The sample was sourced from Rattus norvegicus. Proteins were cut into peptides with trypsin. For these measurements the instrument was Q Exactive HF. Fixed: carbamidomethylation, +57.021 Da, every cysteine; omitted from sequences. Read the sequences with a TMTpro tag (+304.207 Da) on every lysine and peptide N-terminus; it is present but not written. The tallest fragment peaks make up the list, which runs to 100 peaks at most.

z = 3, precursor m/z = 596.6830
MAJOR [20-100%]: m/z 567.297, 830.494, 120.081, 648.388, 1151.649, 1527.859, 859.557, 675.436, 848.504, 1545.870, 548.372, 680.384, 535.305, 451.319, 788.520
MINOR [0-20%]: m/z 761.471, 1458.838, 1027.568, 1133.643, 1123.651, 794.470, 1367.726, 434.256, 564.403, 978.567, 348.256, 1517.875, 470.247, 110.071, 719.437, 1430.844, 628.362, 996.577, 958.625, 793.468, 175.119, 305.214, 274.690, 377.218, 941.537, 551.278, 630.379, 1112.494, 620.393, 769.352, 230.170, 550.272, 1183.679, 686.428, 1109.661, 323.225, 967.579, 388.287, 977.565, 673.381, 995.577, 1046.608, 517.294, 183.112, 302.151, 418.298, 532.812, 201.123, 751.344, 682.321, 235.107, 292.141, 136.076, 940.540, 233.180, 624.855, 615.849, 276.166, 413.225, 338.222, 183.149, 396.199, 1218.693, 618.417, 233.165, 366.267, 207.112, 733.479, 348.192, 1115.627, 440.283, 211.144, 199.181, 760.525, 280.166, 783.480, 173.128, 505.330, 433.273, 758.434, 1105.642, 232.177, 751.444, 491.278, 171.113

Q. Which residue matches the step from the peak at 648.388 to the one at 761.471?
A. The match is leucine or isoleucine (L/I): gap 113.083, residue mass 113.084.

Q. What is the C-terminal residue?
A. Arginine, symbol R.

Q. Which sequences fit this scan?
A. ETLLSFLLPGHTR
Confidence: very high

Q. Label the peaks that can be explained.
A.
* 110.071 = imm(H)
* 120.081 = imm(F)
* 173.128 = LS-CO internal
* 175.119 = y1+
* 183.112 = LS-H2O internal
* 183.149 = LP-CO internal
* 201.123 = LS internal
* 207.112 = SF-CO internal
* 211.144 = LP internal
* 235.107 = SF internal
* 276.166 = y2+
* 292.141 = PGH internal
* 305.214 = intact tag
* 348.192 = LSF internal
* 396.199 = y3-NH3+
* 413.225 = y3+
* 434.256 = b1+
* 470.247 = y4+
* 517.294 = b2-H2O+
* 535.305 = b2+
* 550.272 = y5-NH3+
* 567.297 = y5+
* 620.393 = a3+
* 630.379 = b3-H2O+
* 648.388 = b3+
* 680.384 = y6+
* 733.479 = a4+
* 761.471 = b4+
* 793.468 = y7+
* 830.494 = b5-H2O+
* 848.504 = b5+
* 940.540 = y8+
* 967.579 = a6+
* 977.565 = b6-H2O+
* 995.577 = b6+
* 1027.568 = y9+

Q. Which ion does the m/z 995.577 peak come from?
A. Identity of m/z 995.577: b6+ - the first 6 residues (ETLLSF), charge 1+.